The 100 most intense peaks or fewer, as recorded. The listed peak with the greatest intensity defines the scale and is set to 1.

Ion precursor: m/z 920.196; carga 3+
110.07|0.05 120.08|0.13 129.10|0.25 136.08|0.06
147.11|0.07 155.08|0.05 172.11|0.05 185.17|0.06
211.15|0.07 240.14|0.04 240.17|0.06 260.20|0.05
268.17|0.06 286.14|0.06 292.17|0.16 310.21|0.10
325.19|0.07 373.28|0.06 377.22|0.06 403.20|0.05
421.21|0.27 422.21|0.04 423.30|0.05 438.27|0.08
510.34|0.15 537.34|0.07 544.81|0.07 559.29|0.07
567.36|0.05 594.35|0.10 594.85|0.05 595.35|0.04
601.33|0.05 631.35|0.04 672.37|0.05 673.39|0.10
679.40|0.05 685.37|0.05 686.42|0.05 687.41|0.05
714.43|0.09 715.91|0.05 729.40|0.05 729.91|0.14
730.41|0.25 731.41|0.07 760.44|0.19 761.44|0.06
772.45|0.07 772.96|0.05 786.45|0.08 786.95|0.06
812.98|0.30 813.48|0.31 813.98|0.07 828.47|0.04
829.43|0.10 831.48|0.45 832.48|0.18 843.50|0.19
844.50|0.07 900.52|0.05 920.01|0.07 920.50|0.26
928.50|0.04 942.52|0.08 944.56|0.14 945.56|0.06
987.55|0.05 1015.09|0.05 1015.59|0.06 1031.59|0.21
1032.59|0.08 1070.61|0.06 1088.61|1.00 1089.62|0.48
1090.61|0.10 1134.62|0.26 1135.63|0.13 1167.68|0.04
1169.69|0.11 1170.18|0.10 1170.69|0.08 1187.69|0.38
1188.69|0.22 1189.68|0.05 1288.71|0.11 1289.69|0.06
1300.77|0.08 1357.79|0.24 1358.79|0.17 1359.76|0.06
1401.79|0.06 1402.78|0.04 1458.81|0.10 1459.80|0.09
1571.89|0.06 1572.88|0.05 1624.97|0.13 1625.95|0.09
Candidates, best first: {"YKEPLVISGFPGIGLVGSIASYHLLK": "99%"}
Monoisotopic mass: 2757.5469 Da | Bond coverage: 20 of 25 | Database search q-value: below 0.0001 | Source protein: Conserved hypothetical archaeal protein (MMP0914, Q6LYS4) | Species: Methanococcus maripaludis | Observed mass: 2757.566 Da
Fragment ions: 1088.61: y10 | 1089.62: y10 13C | 831.48: y7 | 1187.69: y11 | 813.48: y16++ 13C | 812.98: y16++ | 421.21: b3 | 1134.62: b10 | 730.41: b6 | 129.10: y1-H2O | 1357.79: y13 | 1188.69: y11 13C | 1031.59: y9 | 843.50: b7 | 760.44: y6 | 832.48: y7 13C | 1358.79: y13 13C | 292.17: b2 | 510.34: y4 | 729.91: b14++ | 944.56: y8 | 1135.63: b10 13C | 1624.97: y16 | 120.08: imm. F | 1288.71: b12 | 1169.69: y23++ | 1170.18: y23++ 13C | 1458.81: b14 | 310.21: int(PLV) | 594.35: y11++ | 1090.61: y10 13C2 | 786.45: b15++ | 1032.59: y9 13C | 1300.77: y12 | 438.27: int(PGIGL) | 1170.69: y23++ 13C2 | 813.98: y16++ 13C2 | 325.19: int(PGIG) | 844.50: b7 13C | 544.81: y10++ | 537.34: int(PGIGLV) | 147.11: y1 | 731.41: b6 13C | 211.15: int(PL) | 761.44: y6 13C | 1070.61: y10-H2O | 945.56: y8 13C | 1571.89: b15 | 136.08: imm. Y | 1015.59: y20++ 13C | 268.17: int(PGI) | 373.28: y3 | 1401.79: b13 | 679.40: y13++ | 987.55: b9 | 260.20: y2 | 403.20: b3-H2O | 1189.68: y11 13C2 | 594.85: y11++ 13C | 1572.88: b15 13C | 1015.09: y20++ | 155.08: int(PG) | 423.30: int(PLVI) | 110.07: imm. H | 1402.78: b13 13C | 595.35: y11++ 13C2 | 631.35: b5 | 422.21: b3 13C

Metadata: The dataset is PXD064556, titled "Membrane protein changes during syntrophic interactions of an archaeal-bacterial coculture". Species in the dataset: Nitratidesulfovibrio vulgaris str. Hildenborough and Methanococcus maripaludis S2. Proteins were digested with trypsin. Instrument: Orbitrap Exploris 480; fragmentation: HCD.